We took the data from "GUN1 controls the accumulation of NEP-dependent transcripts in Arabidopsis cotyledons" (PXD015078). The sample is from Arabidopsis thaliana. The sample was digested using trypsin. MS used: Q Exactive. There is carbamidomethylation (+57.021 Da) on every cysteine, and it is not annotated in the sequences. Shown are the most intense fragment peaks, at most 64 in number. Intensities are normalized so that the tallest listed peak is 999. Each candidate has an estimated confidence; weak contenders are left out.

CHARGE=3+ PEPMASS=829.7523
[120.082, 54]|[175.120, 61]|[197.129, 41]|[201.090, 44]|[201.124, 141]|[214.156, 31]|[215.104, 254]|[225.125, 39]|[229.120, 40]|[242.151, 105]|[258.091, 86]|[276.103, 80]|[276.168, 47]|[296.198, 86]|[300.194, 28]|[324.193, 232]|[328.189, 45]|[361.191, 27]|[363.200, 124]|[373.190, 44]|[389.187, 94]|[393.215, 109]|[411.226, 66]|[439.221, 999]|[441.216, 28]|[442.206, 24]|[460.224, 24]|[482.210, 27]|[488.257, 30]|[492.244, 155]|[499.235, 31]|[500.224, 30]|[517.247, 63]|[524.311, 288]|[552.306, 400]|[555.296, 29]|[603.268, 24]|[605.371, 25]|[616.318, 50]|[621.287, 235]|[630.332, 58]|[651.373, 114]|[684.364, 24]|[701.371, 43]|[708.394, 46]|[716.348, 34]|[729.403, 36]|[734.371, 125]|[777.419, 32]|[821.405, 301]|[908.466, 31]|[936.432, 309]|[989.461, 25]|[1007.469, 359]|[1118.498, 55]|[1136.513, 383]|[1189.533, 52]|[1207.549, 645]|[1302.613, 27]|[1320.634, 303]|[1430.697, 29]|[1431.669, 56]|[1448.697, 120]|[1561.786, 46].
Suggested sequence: (-17.03)-QLVDIVGSMLQIAEADSLEESTR 99%
Formula: C105H175N27O40S | Calculated mass: 2486.2210 Da | Explained intensity: 89%
Fragment matches:
439.221 → b4
1207.549 → y11
552.306 → b5
1136.513 → y10
1007.469 → y9
936.432 → y8
1320.634 → y12
821.405 → y7
524.311 → a5
215.104 → internal VD
621.287 → y5
324.193 → b3
492.244 → y4
201.124 → internal SL
734.371 → y6
363.200 → y3
1448.697 → y13
651.373 → b6
242.151 → internal LQ
389.187 → internal GSML
258.091 → internal GSM-H2O
296.198 → a3
276.103 → internal GSM
411.226 → a4
175.120 → y1
1431.669 → y13-NH3
1118.498 → y10-H2O
1189.533 → y11-H2O
276.168 → y2
1561.786 → y14
708.394 → b7
328.189 → internal LVD
373.190 → internal MLQ
201.090 → internal AE
197.129 → a2
229.120 → internal DI
225.125 → b2
777.419 → b8-H2O
214.156 → internal LQ-CO
908.466 → b9-H2O
1302.613 → y12-H2O
989.461 → y9-H2O
460.224 → internal SMLQ